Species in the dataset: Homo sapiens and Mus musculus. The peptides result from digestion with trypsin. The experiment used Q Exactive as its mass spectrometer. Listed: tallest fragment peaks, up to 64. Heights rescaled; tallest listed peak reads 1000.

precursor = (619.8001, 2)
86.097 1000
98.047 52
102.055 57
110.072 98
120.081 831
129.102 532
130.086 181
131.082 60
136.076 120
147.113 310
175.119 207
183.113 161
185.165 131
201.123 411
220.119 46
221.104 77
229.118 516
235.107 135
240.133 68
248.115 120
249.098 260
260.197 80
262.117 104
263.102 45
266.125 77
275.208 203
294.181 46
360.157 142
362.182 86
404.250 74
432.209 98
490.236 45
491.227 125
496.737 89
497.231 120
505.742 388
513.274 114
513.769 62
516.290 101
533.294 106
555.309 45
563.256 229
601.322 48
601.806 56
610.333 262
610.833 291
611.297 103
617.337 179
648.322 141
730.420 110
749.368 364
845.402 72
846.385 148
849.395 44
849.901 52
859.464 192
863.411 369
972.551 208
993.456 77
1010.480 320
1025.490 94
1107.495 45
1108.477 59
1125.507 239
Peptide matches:
#1 LDFNTDEEKK, 99%
Mods: none
Calculated mass: 1237.5826 Da
Matched intensity: 65%
Residues the ladder does not order: none
Fragment annotation:
86.097 1000 <Imm-L/I>
98.047 52 <none>
102.055 57 <Imm-E>
110.072 98 <none>
120.081 831 <Imm-F>
129.102 532 <y1-H2O>
130.086 181 <y1-NH3>
131.082 60 <none>
136.076 120 <none>
147.113 310 <y1>
175.119 207 <none>
183.113 161 <none>
185.165 131 <none>
201.123 411 <a2>
220.119 46 <none>
221.104 77 <none>
229.118 516 <b2>
235.107 135 <DF-CO internal>
240.133 68 <none>
248.115 120 <none>
249.098 260 <none>
260.197 80 <none>
262.117 104 <FN internal>
263.102 45 <DF internal>
266.125 77 <none>
275.208 203 <y2>
294.181 46 <none>
360.157 142 <none>
362.182 86 <none>
404.250 74 <y3>
432.209 98 <y7 2+>
490.236 45 <none>
491.227 125 <none>
496.737 89 <y8-H2O 2+>
497.231 120 <y8-NH3 2+>
505.742 388 <y8 2+>
513.274 114 <none>
513.769 62 <none>
516.290 101 <none>
533.294 106 <y4>
555.309 45 <none>
563.256 229 <y9 2+>
601.322 48 <none>
601.806 56 <none>
610.333 262 <none>
610.833 291 <none>
611.297 103 <none>
617.337 179 <none>
648.322 141 <y5>
730.420 110 <none>
749.368 364 <y6>
845.402 72 <y7-H2O>
846.385 148 <y7-NH3>
849.395 44 <none>
849.901 52 <none>
859.464 192 <none>
863.411 369 <y7>
972.551 208 <none>
993.456 77 <y8-NH3>
1010.480 320 <y8>
1025.490 94 <none>
1107.495 45 <y9-H2O>
1108.477 59 <y9-NH3>
1125.507 239 <y9>